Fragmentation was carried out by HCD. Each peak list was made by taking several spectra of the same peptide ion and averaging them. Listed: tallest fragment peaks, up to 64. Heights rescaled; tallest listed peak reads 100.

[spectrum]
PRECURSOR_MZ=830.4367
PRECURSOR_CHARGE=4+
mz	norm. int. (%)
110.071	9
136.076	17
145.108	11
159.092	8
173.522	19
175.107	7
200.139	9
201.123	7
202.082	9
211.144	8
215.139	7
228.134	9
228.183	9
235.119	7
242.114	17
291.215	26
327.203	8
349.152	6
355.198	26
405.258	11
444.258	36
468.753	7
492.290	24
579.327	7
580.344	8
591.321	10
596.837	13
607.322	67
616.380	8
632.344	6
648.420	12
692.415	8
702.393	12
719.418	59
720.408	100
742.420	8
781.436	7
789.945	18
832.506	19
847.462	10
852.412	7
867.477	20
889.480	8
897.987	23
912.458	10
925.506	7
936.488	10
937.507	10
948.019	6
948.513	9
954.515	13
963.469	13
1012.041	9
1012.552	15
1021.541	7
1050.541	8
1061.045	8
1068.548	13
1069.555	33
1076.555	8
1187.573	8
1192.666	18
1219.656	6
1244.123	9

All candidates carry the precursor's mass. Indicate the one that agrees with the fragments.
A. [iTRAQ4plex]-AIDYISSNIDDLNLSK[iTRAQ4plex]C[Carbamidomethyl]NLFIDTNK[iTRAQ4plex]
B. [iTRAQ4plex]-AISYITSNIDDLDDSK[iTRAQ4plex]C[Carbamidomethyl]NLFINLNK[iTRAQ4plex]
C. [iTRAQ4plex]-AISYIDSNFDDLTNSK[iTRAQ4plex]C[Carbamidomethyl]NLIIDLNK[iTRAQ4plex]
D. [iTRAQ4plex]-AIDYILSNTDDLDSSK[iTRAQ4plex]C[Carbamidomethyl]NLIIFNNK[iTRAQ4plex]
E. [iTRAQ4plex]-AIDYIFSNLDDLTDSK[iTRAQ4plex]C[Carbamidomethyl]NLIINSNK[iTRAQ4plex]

Best fit: E
Ion matches (b and y): 6 for A, 4 for B, 4 for C, 5 for D and 20 for E.

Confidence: 99%
Peak annotations: {"immonium Y": 136.08, "tag ion": 145.11, "int. NL-CO": 200.14, "int. SN": 202.08, "int. LT": 215.14, "int. NL": 228.13, "y1": 291.22, "int. FSN": 349.15, "y2": 405.26, "b3": 444.26, "y3": 492.29, "a4": 579.33, "b4": 607.32, "a5": 692.42, "b5-H2O": 702.39, "y5": 719.42, "b5": 720.41, "y11-NH3^2": 781.44, "y11^2": 789.95, "y6": 832.51, "y12^2": 847.46, "b6": 867.48, "y13-NH3^2": 889.48, "y13^2": 897.99, "b7-H2O": 936.49, "b7-H2O+i": 937.51, "b7": 954.52, "y15^2": 1012.04, "y15^2+i": 1012.55, "b16^2": 1050.54, "y16-NH3^2": 1061.05, "b8": 1068.55, "y16^2": 1069.56, "b18^2": 1187.57, "y9": 1219.66, "b19^2": 1244.12}